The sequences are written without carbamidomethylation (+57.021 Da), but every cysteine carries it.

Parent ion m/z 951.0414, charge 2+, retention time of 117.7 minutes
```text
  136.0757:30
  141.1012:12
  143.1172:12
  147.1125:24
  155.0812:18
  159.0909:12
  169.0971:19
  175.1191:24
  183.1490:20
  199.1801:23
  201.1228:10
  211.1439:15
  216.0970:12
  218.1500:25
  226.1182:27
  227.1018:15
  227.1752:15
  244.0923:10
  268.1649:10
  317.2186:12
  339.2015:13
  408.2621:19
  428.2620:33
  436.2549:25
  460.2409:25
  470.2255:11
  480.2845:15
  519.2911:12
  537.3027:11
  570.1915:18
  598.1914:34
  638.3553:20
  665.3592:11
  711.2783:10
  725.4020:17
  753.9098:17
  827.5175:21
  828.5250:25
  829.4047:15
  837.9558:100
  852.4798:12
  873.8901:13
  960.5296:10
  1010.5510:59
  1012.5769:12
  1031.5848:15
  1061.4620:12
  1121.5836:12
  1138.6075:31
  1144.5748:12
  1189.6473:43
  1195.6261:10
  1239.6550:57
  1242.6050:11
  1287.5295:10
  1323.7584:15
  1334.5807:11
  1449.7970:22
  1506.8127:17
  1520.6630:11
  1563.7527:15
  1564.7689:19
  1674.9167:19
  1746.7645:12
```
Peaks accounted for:
| m/z | ion |
|---|---|
| 837.9558 | y(17)(2+) |
| 1010.5510 | y(10) |
| 1239.6550 | y(12) |
| 1138.6075 | y(11) |
| 136.0757 | imm Y |
| 226.1182 | internal PAG |
| 436.2549 | internal PAGPI |
| 218.1500 | y(2) |
| 147.1125 | y(1) |
| 199.1801 | a(2) |
| 1449.7970 | y(14) |
| 638.3553 | y(6) |
| 183.1490 | internal IP-CO |
| 1674.9167 | y(17) |
| 169.0971 | internal PA |
| 155.0812 | internal GP |
| 1506.8127 | y(15) |
| 753.9098 | y(15)(2+) |
| 725.4020 | y(14)(2+) |
| 211.1439 | internal IP |
| 480.2845 | y(4) |
| 227.1752 | b(2) |
| 1031.5848 | b(11)-H2O |
| 339.2015 | internal IPAG |
| 141.1012 | internal PA-CO |
| 852.4798 | y(8) |
| 317.2186 | y(3) |
| 1121.5836 | y(11)-NH3 |
| 537.3027 | internal PAGPIT |
| 268.1649 | internal GPI |
| 201.1228 | y(2)-NH3 |
ID: LIPAGPITQGTTISAYVAK
Confidence: confident
Molecular formula: C87H145N21O26; Bonds covered: 12 of 18; Neutral mass: 1900.068 Da; Order taken from the database: P3-A4, P6-I7, G10-T11, T12-I13, S14-A15

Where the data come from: The sample under study is from Mus musculus. The sample: genotype: wild type. Digested with trypsin. Setup: Q Exactive Plus, HCD.